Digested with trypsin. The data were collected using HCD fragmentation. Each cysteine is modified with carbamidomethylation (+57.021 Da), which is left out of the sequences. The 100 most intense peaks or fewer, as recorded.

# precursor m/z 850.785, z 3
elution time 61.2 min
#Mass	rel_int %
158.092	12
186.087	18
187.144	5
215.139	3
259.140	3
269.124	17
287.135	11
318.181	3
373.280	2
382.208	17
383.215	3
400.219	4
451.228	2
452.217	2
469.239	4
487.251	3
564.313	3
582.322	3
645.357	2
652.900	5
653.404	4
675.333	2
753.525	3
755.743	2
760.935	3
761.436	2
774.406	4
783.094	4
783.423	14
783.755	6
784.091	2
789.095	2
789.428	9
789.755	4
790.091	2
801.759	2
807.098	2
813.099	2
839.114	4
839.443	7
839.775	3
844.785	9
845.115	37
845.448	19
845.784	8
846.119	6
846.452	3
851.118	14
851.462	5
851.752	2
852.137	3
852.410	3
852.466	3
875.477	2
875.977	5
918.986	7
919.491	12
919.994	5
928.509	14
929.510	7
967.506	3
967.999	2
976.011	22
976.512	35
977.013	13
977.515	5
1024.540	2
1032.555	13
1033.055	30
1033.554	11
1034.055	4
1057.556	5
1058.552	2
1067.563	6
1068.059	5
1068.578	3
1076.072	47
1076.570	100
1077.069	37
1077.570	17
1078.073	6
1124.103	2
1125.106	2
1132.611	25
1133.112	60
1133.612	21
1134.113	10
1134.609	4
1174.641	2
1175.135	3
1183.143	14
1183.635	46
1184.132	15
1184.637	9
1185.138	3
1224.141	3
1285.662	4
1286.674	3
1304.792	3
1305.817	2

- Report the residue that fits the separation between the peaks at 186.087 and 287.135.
  Delta = 101.048; match: threonine (T) (residue mass 101.048).

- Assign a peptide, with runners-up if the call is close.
  NATLSLNSNDSEPKYYPIAVLLK (99%)

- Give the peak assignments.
  158.092 a2 | 186.087 b2 | 187.144 y3++ | 215.139 internal-TL | 259.140 a3 | 269.124 b3-H2O | 287.135 b3 | 373.280 y3 | 382.208 b4-H2O | 383.215 b4-H2O M+1 | 400.219 b4 | 469.239 b5-H2O | 487.251 b5 | 582.322 b6-H2O | 652.900 y11++ | 653.404 y11++ M+1 | 753.525 y7 | 760.935 y13++ | 761.436 y13++ M+1 | 789.095 y21+++ | 844.785 precursor-H2O+++ | 845.115 precursor-NH3+++ | 845.448 precursor-NH3+++ M+1 | 845.784 precursor-NH3+++ M+2 | 846.119 precursor-NH3+++ M+3 | 875.477 y15++ | 918.986 y16++ | 919.491 y16++ M+1 | 919.994 y16++ M+2 | 967.506 y17-NH3++ | 967.999 y17-NH3++ M+1 | 976.011 y17++ | 976.512 y17++ M+1 | 977.013 y17++ M+2 | 977.515 y17++ M+3 | 1032.555 y18++ | 1033.055 y18++ M+1 | 1033.554 y18++ M+2 | 1034.055 y18++ M+3 | 1067.563 y19-NH3++ | 1068.059 y19-NH3++ M+1 | 1076.072 y19++ | 1076.570 y19++ M+1 | 1077.069 y19++ M+2 | 1077.570 y19++ M+3 | 1124.103 y20-NH3++ | 1132.611 y20++ | 1133.112 y20++ M+1 | 1133.612 y20++ M+2 | 1134.113 y20++ M+3 | 1183.143 y21++ | 1304.792 y11